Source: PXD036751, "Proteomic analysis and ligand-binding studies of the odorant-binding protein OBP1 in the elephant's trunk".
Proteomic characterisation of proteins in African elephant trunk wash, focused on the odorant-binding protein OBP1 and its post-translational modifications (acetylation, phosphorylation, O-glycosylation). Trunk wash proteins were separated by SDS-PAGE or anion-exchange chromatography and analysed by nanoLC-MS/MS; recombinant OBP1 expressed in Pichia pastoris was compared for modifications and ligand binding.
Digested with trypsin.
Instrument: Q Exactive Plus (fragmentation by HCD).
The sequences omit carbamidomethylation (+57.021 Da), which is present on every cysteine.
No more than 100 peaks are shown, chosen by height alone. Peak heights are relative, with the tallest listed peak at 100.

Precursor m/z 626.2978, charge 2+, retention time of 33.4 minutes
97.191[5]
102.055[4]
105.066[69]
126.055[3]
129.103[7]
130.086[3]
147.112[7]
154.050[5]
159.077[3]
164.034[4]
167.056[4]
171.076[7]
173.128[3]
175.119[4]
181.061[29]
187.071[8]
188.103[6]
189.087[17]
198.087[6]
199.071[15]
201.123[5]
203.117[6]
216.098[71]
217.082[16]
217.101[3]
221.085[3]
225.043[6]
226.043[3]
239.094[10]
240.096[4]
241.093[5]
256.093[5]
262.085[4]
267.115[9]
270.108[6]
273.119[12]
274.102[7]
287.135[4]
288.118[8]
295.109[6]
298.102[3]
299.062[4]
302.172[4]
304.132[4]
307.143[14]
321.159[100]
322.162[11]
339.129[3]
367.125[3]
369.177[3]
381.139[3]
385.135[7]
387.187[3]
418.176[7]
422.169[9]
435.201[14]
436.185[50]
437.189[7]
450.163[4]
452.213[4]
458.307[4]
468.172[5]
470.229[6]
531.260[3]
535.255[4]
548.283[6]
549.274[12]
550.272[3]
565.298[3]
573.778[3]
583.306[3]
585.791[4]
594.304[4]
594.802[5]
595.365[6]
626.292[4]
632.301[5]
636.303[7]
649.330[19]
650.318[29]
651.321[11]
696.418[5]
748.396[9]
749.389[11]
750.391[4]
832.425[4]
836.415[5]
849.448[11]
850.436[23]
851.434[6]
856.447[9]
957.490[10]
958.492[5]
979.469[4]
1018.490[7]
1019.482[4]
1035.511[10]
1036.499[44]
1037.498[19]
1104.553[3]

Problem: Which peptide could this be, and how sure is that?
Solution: {"SQGETLTIN(+0.98)CK": 0.99}

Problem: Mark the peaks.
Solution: E immonium at 102.06; y1-H2O at 129.10; y1-NH3 at 130.09; y1 at 147.11; a2 at 188.10; b2-H2O at 198.09; b2-NH3 at 199.07; b2 at 216.10; b2 iso1 at 217.10; b3-NH3 at 256.09; internal GET-H2O at 270.11; b3 at 273.12; internal GET at 288.12; y2 at 307.14; b4-NH3 at 385.14; y3 at 422.17; y4 at 535.26; y10-H2O++ at 573.78; y5 at 636.30; y6 at 749.39; y6 iso1 at 750.39; y7-H2O at 832.43; y7 at 850.44; y7 iso1 at 851.43; y8 at 979.47; y9-H2O at 1018.49; y9 at 1036.50; y9 iso1 at 1037.50